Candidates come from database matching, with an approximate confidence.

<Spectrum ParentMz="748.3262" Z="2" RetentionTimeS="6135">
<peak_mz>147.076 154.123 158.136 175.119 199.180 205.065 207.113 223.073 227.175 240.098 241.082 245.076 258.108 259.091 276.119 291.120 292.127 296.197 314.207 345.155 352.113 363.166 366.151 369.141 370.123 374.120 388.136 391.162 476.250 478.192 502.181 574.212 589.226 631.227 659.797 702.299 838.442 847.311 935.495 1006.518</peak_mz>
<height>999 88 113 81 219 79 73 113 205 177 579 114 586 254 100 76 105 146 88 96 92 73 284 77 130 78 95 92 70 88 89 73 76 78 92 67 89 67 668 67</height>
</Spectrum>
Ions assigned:
y1: 147.076
y2: 276.119
b2: 227.175
b3: 314.207
y2-H2O: 258.108
y2-NH3: 259.091
y3-NH3: 388.136
b3-H2O: 296.197
a2: 199.180
SFG internal: 292.127
SFGA internal: 363.166
DEE internal: 374.120
FGAD internal: 391.162
Likeliest peptide: ILSFGADEEEEEQ
Conf.: 0.90
Modifications: none
Monoisotopic mass: 1494.6362 Da
Precursor error: +1.1 ppm
Backbone bonds with an ion: 4 of 12
Protein: Uncharacterized protein (CHLRE_02g096601v5, A0A2K3E1Z8)
Protein positions: 348-360

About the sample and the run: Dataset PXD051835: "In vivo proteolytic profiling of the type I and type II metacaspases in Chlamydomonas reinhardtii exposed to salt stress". Species of origin: Chlamydomonas reinhardtii. Recorded for this sample: material: cells; extract: N-terminal peptides enriched by strong cation exchange; mix: wild type (light label) and metacaspase mutant (heavy label). Digestion enzyme: trypsin. The measurements used Q Exactive HF as the mass spectrometer and HCD for fragmentation.